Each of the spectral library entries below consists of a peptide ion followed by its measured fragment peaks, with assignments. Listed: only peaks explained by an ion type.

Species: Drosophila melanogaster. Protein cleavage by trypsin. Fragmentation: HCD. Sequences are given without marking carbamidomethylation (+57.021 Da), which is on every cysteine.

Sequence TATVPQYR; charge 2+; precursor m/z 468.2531
563.297|1.00 [y4]
763.413|0.46 [y6]
145.098|0.45 [a2]
256.131|0.29 [b3-H2O]
173.093|0.28 [b2]
136.076|0.26 [imm(Y)]
175.120|0.19 [y1]
274.141|0.15 [b3]
546.270|0.13 [y4-NH3]
101.072|0.12 [imm(Q)]
662.366|0.11 [y5]
282.151|0.10 [y4++]
355.200|0.08 [b4-H2O]
Posterior probability: 99%

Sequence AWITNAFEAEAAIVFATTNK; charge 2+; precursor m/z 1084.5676
258.125|1.00 [b2]
120.082|0.52 [imm(F)]
681.360|0.49 [y6]
129.103|0.44 [y1-H2O]
1235.665|0.37 [y12]
147.113|0.34 [y1]
534.291|0.33 [y5]
780.431|0.32 [y7]
1364.714|0.31 [y13]
1511.779|0.28 [y14]
230.130|0.25 [a2]
1035.586|0.21 [y10]
657.337|0.21 [b6]
159.093|0.20 [imm(W)]
261.157|0.18 [y2]
Posterior probability: 90%

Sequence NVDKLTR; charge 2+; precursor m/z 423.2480
632.375|1.00 [y5]
186.124|0.88 [a2]
175.120|0.42 [y1]
517.348|0.36 [y4]
389.252|0.30 [y3]
276.168|0.20 [y2]
214.120|0.14 [b2]
Posterior probability: 98%